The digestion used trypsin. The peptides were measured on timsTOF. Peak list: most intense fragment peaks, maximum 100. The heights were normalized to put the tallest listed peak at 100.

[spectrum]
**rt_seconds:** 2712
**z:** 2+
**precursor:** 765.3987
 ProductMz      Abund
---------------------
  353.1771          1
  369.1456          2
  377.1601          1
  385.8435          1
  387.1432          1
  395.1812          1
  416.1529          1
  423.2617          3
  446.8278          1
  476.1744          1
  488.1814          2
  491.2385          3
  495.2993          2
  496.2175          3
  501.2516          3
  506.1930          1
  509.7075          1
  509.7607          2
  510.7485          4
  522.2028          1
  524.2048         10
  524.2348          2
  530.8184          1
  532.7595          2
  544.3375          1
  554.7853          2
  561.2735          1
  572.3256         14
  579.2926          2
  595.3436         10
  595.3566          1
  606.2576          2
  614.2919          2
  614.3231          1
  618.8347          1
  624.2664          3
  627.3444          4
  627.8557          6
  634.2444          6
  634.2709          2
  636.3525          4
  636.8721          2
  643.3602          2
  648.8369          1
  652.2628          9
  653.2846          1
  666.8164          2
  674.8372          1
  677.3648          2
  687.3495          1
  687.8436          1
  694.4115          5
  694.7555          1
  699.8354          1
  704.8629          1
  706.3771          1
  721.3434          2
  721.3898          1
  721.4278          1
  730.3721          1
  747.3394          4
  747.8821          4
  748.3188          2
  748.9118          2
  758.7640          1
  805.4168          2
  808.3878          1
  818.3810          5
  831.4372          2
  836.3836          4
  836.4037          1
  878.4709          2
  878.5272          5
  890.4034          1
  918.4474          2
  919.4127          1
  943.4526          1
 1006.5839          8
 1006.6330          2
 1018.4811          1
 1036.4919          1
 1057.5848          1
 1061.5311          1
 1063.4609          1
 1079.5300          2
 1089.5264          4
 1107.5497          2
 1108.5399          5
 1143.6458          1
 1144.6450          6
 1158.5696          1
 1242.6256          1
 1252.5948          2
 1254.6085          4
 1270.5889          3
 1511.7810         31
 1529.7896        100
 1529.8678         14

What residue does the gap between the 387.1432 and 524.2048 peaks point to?
Here the gap is 137.0616, a match for histidine (H) with its residue mass of 137.0589.

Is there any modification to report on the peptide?
The answer is no.

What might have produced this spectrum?
EEQHQLAVTAYLK (99%)

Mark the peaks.
387.1432,b3
423.2617,y3
506.1930,b4-H2O
524.2048,b4
572.3256,y10^2
595.3436,y5
624.2664,a5
627.3444,y11-H2O^2
634.2444,b5-H2O
636.3525,y11^2
652.2628,b5
694.4115,y6
747.3394,b6-H2O
748.3188,b6-NH3
808.3878,a7
818.3810,b7-H2O
836.3836,b7
878.5272,y8
1006.5839,y9
1018.4811,b9-H2O
1036.4919,b9
1089.5264,b10-H2O
1107.5497,b10
1143.6458,y10
1252.5948,b11-H2O
1270.5889,b11
1529.7896,p

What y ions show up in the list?
y3, y5, y6, y8, y9, y10 and y11.

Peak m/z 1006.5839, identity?
The signal at m/z 1006.5839 corresponds to y9, namely the last 9 residues (QLAVTAYLK), charge 1+.

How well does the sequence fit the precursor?
The calculated value is m/z 765.4016, and the resulting error is -3.7 ppm.

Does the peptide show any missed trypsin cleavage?
None present.